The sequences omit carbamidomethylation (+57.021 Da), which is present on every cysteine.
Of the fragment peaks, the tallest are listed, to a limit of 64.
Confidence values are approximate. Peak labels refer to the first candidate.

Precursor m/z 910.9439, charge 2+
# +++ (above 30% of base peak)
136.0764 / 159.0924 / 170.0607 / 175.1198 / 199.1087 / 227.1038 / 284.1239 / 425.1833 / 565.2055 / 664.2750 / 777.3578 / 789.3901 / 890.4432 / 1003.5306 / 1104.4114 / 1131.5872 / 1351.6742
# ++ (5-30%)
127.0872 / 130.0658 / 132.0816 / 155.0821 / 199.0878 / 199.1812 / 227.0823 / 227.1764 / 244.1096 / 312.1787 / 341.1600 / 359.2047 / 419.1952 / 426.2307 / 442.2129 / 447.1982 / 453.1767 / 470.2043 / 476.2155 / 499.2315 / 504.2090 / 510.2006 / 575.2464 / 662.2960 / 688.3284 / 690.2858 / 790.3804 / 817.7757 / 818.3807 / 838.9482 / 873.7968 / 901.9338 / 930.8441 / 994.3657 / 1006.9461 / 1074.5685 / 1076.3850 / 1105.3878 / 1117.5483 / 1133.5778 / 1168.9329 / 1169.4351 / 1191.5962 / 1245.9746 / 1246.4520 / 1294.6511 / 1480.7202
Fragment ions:
175.1198: y1
565.2055: y4
664.2750: y5
777.3578: y6
890.4432: y7
1003.5306: y8
1074.5685: y9
1131.5872: y10
1294.6511: y11
1351.6742: y12
1480.7202: y13
789.3901: y14 2+
244.1096: b2
341.1600: b3
470.2043: b4
690.2858: b6
442.2129: a4
662.2960: a6
901.9338: precursor-H2O 2+
127.0872: internal GP-CO
155.0821: internal GP
199.1087: internal PE-CO
199.1812: internal IL-CO
227.1038: internal PE
227.1764: internal IL
284.1239: internal GPE
504.2090: internal PEGYG
575.2464: internal PEGYGA
136.0764: imm. Y
159.0924: imm. W
Candidate peptides:
- WGPEGYGAILLVN(deam)CDR (99%)
Calculated mass: 1819.8563 Da; Mass error: +9.3 ppm; Bonds covered: 12 of 15; Source protein: Protein-arginine deiminase type-1 (PADI1, Q9ULC6); Protein positions: 141-156; Observed mass: 1819.873 Da; Order not fixed by the main ion series: W1-G2, N13-D15

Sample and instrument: The sample under study is from Homo sapiens. Digest: trypsin. Spectra were acquired by HCD fragmentation.